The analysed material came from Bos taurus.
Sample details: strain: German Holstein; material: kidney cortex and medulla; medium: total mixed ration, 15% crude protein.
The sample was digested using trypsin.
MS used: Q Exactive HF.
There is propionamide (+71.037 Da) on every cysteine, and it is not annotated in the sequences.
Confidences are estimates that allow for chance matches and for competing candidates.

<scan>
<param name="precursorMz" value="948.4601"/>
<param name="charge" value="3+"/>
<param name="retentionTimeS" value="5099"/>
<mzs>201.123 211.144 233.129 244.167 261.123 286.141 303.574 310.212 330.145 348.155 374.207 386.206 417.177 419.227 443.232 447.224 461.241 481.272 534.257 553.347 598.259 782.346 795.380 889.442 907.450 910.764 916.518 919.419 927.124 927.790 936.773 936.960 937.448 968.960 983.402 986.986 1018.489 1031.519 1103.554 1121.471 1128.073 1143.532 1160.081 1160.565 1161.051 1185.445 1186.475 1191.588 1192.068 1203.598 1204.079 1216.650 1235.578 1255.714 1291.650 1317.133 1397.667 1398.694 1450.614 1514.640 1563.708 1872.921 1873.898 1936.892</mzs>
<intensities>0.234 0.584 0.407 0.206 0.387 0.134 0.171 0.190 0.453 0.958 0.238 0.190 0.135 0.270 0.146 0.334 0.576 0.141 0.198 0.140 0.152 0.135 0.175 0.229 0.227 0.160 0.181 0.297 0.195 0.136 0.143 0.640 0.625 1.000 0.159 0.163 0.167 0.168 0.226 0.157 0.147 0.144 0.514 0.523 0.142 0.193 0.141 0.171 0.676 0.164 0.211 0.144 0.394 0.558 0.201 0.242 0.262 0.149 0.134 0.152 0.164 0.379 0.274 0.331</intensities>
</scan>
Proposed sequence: LPYSPSYVPVILSELSDHM(+15.99)TFM(+15.99)ER (90%)
Modifications: oxidation on M19 and oxidation on M22 | Formula: C128H195N29O40S2 | Monoisotopic mass: 2842.3558 Da | Bonds covered: 13 of 23 | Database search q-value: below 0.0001 | Species: Bos taurus | Measured neutral mass: 2842.358 Da
Peak identities: 211.144: b2; 310.212: internal PVI; 330.145: internal PYS-H2O; 348.155: internal PYS; 374.207: b3; 443.232: b4-H2O; 447.224: internal PSYV; 461.241: b4; 598.259: y4; 782.346: y6-CH4SO; 889.442: b8-H2O; 907.450: b8; 910.764: y23+++; 927.124: prec-CH4SO+++; 936.960: y16-CH4SO++; 968.960: y16++; 983.402: y7; 1018.489: y17++; 1103.554: b10; 1143.532: y19++; 1185.445: y9; 1192.068: y20++; 1216.650: b11; 1235.578: y21++; 1317.133: y22++; 1450.614: y12-CH4SO; 1514.640: y12; 1563.708: y13-CH4SO; 1936.892: y16